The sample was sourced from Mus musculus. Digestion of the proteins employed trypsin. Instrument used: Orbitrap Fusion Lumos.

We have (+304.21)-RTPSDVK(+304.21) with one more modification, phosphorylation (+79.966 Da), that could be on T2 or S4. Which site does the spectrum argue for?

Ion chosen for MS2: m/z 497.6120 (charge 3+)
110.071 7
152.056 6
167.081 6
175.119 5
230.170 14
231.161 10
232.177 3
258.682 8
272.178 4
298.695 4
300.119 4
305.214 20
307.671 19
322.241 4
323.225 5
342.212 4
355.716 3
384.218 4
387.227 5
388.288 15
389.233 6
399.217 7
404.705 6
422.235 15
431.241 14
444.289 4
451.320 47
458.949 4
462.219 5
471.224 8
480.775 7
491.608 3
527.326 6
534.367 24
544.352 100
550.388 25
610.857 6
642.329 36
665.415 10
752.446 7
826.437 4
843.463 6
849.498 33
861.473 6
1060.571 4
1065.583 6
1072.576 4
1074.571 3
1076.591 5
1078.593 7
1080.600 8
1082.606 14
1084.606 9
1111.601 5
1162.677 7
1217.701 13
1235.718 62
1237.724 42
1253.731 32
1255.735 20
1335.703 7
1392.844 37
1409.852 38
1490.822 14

Evidence: b2 at 642.329, y4 at 752.446 and y5 at 849.498. Fits T2. Does not fit S4. The peptide is (+304.21)-RT(+79.97)PSDVK(+304.21), with the modification on T2.

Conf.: 99%
Assigned peaks:
231.16,b1++
300.12,int(PSD)
305.21,cleaved tag
404.71,b4-H2O++
422.24,b5-H3PO4++
451.32,y1
462.22,b5-H2O++
471.22,b5++
491.61,precursor-H2O+++
544.35,b2-H3PO4
550.39,y2
642.33,b2
665.42,y3
752.45,y4
843.46,b5-H3PO4
849.50,y5
1490.82,precursor